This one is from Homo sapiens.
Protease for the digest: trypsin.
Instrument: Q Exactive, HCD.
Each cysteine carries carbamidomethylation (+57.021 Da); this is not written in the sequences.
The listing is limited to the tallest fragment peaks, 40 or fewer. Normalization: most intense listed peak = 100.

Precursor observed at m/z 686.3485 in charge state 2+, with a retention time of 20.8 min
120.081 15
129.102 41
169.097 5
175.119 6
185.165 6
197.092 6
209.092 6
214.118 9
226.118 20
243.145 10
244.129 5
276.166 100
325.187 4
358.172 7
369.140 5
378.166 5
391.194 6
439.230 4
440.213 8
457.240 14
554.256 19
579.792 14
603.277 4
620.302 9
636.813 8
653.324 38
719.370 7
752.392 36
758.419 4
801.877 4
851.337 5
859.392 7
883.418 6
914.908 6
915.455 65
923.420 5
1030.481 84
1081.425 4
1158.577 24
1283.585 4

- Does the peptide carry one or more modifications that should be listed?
  No, there is none to report.

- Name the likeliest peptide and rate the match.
  VNKDYVVYDTR
Confidence in the match: 99%
Runners-up: none found

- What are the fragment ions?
  y1+ at 175.12, b2-NH3+ at 197.09, b2+ at 214.12, internal-NK at 243.15, internal-KD at 244.13, y2+ at 276.17, b3-NH3+ at 325.19, internal-NKD at 358.17, internal-DYV at 378.17, y3+ at 391.19, b4-H2O+ at 439.23, b4-NH3+ at 440.21, b4+ at 457.24, y4+ at 554.26, y9++ at 579.79, b5-NH3+ at 603.28, b5+ at 620.30, y10++ at 636.81, y5+ at 653.32, b6+ at 719.37, y6+ at 752.39, y7+ at 915.46, y8+ at 1030.48, y9+ at 1158.58

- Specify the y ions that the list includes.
  y1, y2, y3, y4, y5, y6, y7, y8, y9 and y10.

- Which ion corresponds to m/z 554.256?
  m/z 554.256 = y4+; the last 4 residues (YDTR), charge 1+.

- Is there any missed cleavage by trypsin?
  1, C-terminal to K3.